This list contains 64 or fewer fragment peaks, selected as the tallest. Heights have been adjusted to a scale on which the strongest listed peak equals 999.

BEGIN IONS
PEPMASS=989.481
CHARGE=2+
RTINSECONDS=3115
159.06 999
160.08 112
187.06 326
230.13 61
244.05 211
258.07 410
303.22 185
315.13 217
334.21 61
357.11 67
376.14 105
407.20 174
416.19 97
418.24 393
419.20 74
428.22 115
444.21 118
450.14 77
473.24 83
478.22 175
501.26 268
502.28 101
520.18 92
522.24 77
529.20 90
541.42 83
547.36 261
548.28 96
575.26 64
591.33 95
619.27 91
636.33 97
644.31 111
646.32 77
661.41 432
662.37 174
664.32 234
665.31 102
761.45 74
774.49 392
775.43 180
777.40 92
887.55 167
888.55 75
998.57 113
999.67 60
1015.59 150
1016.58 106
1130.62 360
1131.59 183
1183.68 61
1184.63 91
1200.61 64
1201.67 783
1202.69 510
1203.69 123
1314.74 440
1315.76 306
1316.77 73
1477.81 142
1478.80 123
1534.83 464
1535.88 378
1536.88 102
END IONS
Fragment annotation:
303.22,y3+
418.24,y4+
547.36,y5+
661.41,y6+
774.49,y7+
887.55,y8+
1015.59,y9+
1130.62,y10+
1201.67,y11+
1314.74,y12+
1477.81,y13+
1534.83,y14+
187.06,b2+
258.07,b3+
444.21,b4+
501.26,b5+
664.32,b6+
777.40,b7+
644.31,y6-NH3+
998.57,y9-NH3+
1183.68,y11-H2O+
1184.63,y11-NH3+
646.32,b6-H2O+
230.13,a3+
416.19,a4+
473.24,a5+
636.33,a6+
419.20,y4+ M+1
502.28,b5+ M+1
548.28,y5+ M+1
662.37,y6+ M+1
665.31,b6+ M+1
775.43,y7+ M+1
888.55,y8+ M+1
999.67,y9-NH3+ M+1
1016.58,y9+ M+1
1131.59,y10+ M+1
1202.69,y11+ M+1
1315.76,y12+ M+1
1478.80,y13+ M+1
1535.88,y14+ M+1
Proposed peptides:
1. DAAWGYIADQILNEN[+0.9840]GVK	confident
Backbone bonds with an ion: 14 of 17
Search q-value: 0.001
Species: Ruminiclostridium cellulolyticum
Neutral mass: 1976.947 Da
Order not fixed by the main ion series: D1-A2, G16-K18

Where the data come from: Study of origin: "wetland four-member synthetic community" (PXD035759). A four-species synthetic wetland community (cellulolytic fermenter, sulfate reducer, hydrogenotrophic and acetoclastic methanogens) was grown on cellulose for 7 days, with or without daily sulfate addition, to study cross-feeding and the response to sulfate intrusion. Recorded for this sample: organism: Ruminiclostridium cellulolyticum + Desulfovibrio vulgaris + Methanospirillum hungatei + Methanosaeta concilii; strain: H10 + Hildenborough + JF-1 + GP6; material: cells (quad-culture cell pellet); medium: modified VM medium with 10 g/L cellulose. Digestion: trypsin. Fragmentation: HCD; instrument: LTQ Orbitrap Elite. Low-resolution MS/MS; allow 0.5 m/z on fragment masses.